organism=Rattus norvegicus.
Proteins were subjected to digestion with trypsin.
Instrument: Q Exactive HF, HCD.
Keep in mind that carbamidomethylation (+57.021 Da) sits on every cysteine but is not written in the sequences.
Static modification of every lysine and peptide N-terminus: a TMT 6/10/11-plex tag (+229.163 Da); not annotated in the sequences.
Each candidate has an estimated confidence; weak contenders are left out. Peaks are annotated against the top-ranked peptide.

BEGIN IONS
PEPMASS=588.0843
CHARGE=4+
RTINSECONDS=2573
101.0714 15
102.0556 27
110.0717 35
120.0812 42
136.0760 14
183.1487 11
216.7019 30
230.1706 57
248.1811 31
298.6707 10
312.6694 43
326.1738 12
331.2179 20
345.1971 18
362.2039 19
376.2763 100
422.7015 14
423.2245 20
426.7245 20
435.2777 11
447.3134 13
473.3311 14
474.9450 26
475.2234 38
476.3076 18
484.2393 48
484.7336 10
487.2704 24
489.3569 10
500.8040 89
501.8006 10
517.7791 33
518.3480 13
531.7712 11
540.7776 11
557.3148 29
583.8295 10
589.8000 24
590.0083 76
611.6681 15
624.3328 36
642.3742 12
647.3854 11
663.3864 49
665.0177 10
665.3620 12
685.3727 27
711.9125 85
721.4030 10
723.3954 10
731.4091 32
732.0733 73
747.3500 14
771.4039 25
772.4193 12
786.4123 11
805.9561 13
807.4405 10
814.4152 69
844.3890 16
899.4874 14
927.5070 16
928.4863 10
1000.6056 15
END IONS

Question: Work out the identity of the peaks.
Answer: 376.2763 -> y1 +K, 1000.6056 -> y6, 500.8040 -> y6++, 663.3864 -> y9++ +PLD, 711.9125 -> y10++ +P, 474.9450 -> y10+++, 331.2179 -> b1 +T, 557.3148 -> b3 +PE, 685.3727 -> b4 +Q, 814.4152 -> b5 +E, 927.5070 -> b6 +L, 583.8295 -> parent-NH3++++, 326.1738 -> PLD internal, 423.2245 -> PPLD internal, 101.0714 -> Q immonium, 102.0556 -> E immonium, 230.1706 -> whole tag

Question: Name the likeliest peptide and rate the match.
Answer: TPEQELPPLDPEEIRK
Confidence in the match: 99%
Next best: none close

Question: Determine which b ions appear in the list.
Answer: b1, b3, b4, b5 and b6.